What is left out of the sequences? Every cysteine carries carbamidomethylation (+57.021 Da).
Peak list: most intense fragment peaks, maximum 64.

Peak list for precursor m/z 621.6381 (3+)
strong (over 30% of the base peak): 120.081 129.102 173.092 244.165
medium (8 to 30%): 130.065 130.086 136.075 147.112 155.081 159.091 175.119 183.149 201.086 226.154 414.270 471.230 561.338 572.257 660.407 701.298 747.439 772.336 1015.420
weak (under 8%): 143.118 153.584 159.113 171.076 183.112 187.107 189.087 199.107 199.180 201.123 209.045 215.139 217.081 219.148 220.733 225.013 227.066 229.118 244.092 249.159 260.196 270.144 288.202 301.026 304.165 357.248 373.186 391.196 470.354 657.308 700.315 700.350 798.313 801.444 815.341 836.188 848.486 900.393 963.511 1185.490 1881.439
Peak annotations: 120.081 = imm(F), 129.102 = y1-H2O, 130.086 = y1-NH3, 147.112 = y1, 159.091 = imm(W), 159.113 = int SV-CO, 171.076 = int TS-H2O, 173.092 = a2, 187.107 = int SV, 189.087 = int TS, 201.086 = b2, 217.081 = int DT, 226.154 = y2-H2O, 244.092 = int EN, 244.165 = y2, 304.165 = int VFG, 357.248 = y3, 391.196 = int SVFG, 414.270 = y4, 471.230 = b4, 561.338 = y5, 572.257 = int NRWD, 657.308 = b5, 660.407 = y6, 747.439 = y7, 772.336 = b6, 848.486 = y8, 900.393 = b7, 963.511 = y9, 1015.420 = b8, 1185.490 = b10-H2O
Top candidate: AENRWDQDTSVFGLPK [very strong]
Modified residues: none | Elemental formula: C82H123N23O27 | Matched intensity: 70% | Bond coverage: 13 of 15 | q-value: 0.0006 | Precursor neutral mass: 1861.892 Da | Order taken from the database: A1-E2, N3-R4

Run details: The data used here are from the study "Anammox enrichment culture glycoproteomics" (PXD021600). Organisms in this study: Candidatus Kuenenia stuttgartensis and Candidatus Brocadia sapporoensis. Sample details: material: enrichment culture biomass. The protein sample was treated with trypsin for digestion. The instrument was Q Exactive, and the fragmentation method was HCD.